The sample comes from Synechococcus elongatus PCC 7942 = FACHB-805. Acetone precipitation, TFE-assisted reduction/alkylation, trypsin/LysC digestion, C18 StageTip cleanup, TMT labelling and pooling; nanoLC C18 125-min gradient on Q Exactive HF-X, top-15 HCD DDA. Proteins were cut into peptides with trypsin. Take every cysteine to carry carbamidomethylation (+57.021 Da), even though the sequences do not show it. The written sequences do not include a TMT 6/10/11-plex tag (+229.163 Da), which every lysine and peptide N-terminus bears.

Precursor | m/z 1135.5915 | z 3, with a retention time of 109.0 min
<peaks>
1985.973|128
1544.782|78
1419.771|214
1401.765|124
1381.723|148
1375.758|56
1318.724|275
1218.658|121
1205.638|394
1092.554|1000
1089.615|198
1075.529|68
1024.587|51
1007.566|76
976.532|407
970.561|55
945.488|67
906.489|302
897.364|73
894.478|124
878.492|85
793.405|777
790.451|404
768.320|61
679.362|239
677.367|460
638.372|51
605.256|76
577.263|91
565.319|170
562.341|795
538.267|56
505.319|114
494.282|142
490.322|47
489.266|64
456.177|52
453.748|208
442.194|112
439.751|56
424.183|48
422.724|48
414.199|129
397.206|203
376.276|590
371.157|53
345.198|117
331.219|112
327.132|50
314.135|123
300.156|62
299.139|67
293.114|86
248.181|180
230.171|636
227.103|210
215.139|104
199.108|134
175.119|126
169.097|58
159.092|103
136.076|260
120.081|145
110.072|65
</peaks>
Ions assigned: 376.276 = y1 +K, 505.319 = y2 +E, 562.341 = y3 +G, 677.367 = y4 +D, 790.451 = y5 +L, 976.532 = y6 +W, 1089.615 = y7 +L, 1218.658 = y8 +E, 1381.723 = y9 +Y, 1544.782 = y10 +Y, 1985.973 = y15, 331.219 = b1 +T, 494.282 = b2 +Y, 565.319 = b3 +A, 679.362 = b4 +N, 793.405 = b5 +N, 906.489 = b6 +I, 1092.554 = b8 +AD, 1205.638 = b9 +L, 1318.724 = b10 +L, 1419.771 = b11 +T, 1075.529 = b8-NH3, 1401.765 = b11-H2O, 878.492 = a6, 199.108 = TP internal, 215.139 = LT internal, 227.103 = PE internal, 293.114 = YE internal, 299.139 = YY-CO internal, 300.156 = IAD internal, 314.135 = PES internal, 327.132 = YY internal, 371.157 = PESG internal, 414.199 = NIAD internal, 442.194 = PESGA internal, 456.177 = YYE internal, 605.256 = PESGAY internal, 136.076 = immonium Y, 159.092 = immonium W, 230.171 = whole tag
Top candidate: TYANNIADLLTPESGAYYELWLDGEK (90%)
Formula: C150[13C]8H236N32[15N]2O49 | Mass error: +8.7 ppm | Intensity explained: 82% | Cleavages seen: 20 of 25 | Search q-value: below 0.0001 | Observed mass: 3403.753 Da | Order not fixed by the main ion series: A7-D8, P12-A16